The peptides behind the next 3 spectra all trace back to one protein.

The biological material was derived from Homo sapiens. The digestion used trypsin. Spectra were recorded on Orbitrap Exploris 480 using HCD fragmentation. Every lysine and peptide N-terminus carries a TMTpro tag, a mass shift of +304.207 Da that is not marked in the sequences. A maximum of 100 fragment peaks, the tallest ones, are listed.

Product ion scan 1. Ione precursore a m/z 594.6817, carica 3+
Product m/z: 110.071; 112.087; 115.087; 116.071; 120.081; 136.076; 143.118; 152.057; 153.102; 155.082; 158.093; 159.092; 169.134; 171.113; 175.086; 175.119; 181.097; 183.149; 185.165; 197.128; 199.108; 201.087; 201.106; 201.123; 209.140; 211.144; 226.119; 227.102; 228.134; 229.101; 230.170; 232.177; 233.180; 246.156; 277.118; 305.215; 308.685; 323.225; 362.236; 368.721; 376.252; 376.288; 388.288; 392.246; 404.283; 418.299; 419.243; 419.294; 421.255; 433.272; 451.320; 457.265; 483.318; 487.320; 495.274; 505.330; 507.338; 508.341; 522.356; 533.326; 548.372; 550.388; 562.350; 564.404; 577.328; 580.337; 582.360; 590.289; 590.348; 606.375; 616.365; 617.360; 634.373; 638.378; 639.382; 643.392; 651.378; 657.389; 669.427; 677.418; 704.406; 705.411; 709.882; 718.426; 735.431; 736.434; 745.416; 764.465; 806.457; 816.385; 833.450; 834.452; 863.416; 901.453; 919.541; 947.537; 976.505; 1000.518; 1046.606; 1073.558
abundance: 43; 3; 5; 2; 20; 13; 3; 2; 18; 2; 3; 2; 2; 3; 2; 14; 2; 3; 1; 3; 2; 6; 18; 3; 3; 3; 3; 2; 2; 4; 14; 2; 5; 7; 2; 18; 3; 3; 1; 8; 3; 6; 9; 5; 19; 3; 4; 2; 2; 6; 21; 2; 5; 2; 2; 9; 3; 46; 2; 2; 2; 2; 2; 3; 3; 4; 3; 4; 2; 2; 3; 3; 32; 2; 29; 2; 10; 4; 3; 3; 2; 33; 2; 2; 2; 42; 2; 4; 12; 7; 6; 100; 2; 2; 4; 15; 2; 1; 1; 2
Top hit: VTEAEIVPMGK - 0.99
Assignments: 169.13 (internal VP-28) | 197.13 (internal VP) | 201.09 (internal EA) | 201.11 (internal PM-28) | 229.10 (internal PM) | 305.22 (cleaved tag) | 368.72 (y4^2+) | 376.29 (a1) | 404.28 (b1) | 451.32 (y1) | 487.32 (b2-18) | 505.33 (b2) | 508.34 (y2) | 606.38 (a3) | 616.37 (b3-18) | 634.37 (b3) | 639.38 (y3) | 677.42 (a4) | 705.41 (b4) | 718.43 (y4-18) | 736.43 (y4) | 806.46 (a5) | 834.45 (b5) | 919.54 (a6) | 947.54 (b6) | 1046.61 (b7)

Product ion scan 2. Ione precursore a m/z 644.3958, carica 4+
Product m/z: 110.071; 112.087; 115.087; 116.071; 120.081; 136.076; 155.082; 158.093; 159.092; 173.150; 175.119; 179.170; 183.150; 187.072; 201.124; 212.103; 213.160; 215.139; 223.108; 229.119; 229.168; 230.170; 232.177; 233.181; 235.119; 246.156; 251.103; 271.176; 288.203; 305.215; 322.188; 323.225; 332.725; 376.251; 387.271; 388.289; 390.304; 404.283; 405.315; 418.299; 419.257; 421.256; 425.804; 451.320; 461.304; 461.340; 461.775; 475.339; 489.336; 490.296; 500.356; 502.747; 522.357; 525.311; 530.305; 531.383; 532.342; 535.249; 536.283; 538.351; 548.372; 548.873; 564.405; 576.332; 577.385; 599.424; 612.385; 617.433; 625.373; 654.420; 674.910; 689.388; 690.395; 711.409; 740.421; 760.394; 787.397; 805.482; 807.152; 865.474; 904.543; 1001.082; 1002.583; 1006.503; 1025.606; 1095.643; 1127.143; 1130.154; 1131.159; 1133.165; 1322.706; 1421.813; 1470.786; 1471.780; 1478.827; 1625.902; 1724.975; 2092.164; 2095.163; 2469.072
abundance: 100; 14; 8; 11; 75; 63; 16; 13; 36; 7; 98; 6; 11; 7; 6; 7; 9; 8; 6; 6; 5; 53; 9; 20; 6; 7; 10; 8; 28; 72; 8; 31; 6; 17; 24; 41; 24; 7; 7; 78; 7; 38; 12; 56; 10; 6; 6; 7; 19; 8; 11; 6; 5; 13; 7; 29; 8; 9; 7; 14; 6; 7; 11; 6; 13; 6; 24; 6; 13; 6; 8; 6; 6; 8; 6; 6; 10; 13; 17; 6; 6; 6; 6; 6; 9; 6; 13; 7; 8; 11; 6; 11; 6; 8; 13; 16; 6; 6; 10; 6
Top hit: IKVFGPGIEGKDVFR - 0.99
Assignments: 112.09 (imm. R-17) | 120.08 (imm. F) | 158.09 (y1-17) | 175.12 (y1) | 212.10 (internal GPG) | 305.22 (cleaved tag) | 322.19 (y2) | 390.30 (a1) | 418.30 (b1) | 421.26 (y3) | 425.80 (b2^2+) | 475.34 (b3^2+) | 536.28 (y4) | 548.87 (b4^2+) | 577.39 (b5^2+) | 654.42 (b7^2+) | 711.41 (y10^2+) | 1025.61 (y6) | 1421.81 (y10) | 1478.83 (y11) | 1625.90 (y12) | 1724.98 (y13)

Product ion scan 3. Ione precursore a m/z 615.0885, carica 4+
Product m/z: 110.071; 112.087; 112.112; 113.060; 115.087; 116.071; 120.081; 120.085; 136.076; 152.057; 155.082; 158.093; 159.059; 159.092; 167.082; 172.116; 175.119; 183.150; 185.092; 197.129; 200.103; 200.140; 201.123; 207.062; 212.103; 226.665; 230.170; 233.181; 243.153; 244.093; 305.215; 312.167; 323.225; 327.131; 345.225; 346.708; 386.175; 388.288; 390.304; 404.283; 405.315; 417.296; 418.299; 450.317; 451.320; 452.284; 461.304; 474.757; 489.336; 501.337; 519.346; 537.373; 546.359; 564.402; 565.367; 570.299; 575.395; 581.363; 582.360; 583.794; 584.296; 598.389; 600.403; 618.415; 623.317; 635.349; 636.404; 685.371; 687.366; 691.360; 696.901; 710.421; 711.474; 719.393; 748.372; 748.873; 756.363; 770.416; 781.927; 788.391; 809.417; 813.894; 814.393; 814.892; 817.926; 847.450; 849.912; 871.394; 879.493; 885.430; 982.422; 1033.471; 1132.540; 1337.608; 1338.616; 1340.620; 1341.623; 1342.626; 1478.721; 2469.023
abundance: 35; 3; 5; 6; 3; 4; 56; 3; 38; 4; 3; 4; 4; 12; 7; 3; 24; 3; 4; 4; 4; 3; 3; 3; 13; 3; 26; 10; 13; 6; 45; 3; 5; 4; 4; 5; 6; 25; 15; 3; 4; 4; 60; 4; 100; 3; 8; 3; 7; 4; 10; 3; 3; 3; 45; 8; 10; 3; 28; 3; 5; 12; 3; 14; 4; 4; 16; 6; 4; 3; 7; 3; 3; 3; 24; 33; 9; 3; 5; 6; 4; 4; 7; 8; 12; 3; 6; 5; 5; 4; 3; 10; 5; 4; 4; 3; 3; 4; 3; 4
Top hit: IFAQDGEGQRIDIQMK - 0.99
Assignments: 112.09 (imm. R-17) | 120.08 (imm. F) | 244.09 (internal GEG) | 305.22 (cleaved tag) | 390.30 (a1) | 418.30 (b1) | 451.32 (y1) | 537.37 (a2) | 565.37 (b2) | 582.36 (y2) | 636.40 (b3) | 696.90 (y9^2+) | 710.42 (y3) | 809.42 (b12-17^2+) | 817.93 (b12^2+) | 847.45 (y12^2+) | 879.49 (b5)

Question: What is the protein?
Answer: Filamin-B (FLNB, O75369).